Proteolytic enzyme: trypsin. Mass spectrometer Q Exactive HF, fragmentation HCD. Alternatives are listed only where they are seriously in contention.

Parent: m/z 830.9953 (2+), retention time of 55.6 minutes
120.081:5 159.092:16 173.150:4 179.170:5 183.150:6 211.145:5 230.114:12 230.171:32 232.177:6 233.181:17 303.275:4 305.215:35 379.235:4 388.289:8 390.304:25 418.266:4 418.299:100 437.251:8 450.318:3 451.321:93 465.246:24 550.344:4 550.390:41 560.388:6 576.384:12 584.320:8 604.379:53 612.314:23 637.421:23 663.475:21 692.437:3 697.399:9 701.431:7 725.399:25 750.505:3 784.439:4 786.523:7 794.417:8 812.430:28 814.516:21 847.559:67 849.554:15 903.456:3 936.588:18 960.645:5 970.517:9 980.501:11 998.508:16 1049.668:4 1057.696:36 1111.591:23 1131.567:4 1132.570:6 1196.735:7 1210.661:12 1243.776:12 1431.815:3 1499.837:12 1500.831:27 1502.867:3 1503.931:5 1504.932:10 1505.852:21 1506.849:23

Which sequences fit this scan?
(tmtpro)-C(cam)FLSWLVK(tmtpro)
Confidence: secure

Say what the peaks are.
Imm-F: 120.081
Imm-W: 159.092
tag ion: 305.215
a1: 437.251
y1: 451.321
b1: 465.246
y2: 550.390
a2: 584.320
b2: 612.314
y3: 663.475
a3: 697.399
b3: 725.399
a4: 784.439
b4-H2O: 794.417
b4: 812.430
y4: 849.554
y5: 936.588
a5: 970.517
b5-H2O: 980.501
b5: 998.508
y6: 1049.668
b6: 1111.591
y7: 1196.735
b7: 1210.661

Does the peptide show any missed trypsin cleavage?
None.

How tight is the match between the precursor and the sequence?
Referenced to the computed m/z of 830.9907, the error is +5.6 ppm.

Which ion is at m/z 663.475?
The peak at m/z 663.475 is assigned to y3, which represents the last 3 residues (LVK), charge 1+.